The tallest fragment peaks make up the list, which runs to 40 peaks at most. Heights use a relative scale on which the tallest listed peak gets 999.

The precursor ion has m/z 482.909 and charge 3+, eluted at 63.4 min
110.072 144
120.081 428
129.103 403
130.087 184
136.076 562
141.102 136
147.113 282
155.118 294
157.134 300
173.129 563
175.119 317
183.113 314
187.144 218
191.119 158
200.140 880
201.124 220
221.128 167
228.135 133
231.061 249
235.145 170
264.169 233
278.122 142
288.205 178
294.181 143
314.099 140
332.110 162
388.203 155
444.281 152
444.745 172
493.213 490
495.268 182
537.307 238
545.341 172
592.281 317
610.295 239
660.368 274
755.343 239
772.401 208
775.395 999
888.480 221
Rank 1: NLDDTIDDEKLR, probability 0.99
PTMs: none | Backbone bonds with an ion: 8 of 11 | From protein: Polyadenylate-binding protein (Pabpc4, Q6PHQ9) | Residues: 300-311 | Stretches of unproven order: N1-L2, E9-K10
Assignments: 175.119 y1; 200.140 a2; 228.135 b2; 264.169 y4-H2O(2+); 288.205 y2; 314.099 internal DDT-H2O; 332.110 internal DDT; 388.203 y6(2+); 444.745 y7(2+); 495.268 y8(2+); 545.341 y4; 610.295 y10(2+); 660.368 y5; 775.395 y6; 888.480 y7

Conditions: Derived from Mus musculus. The sample: strain: F9; tumor type: teratocarcinoma; extract: membrane-enriched fraction. The digest was prepared with trypsin. Instrument: Q Exactive; fragmentation: HCD.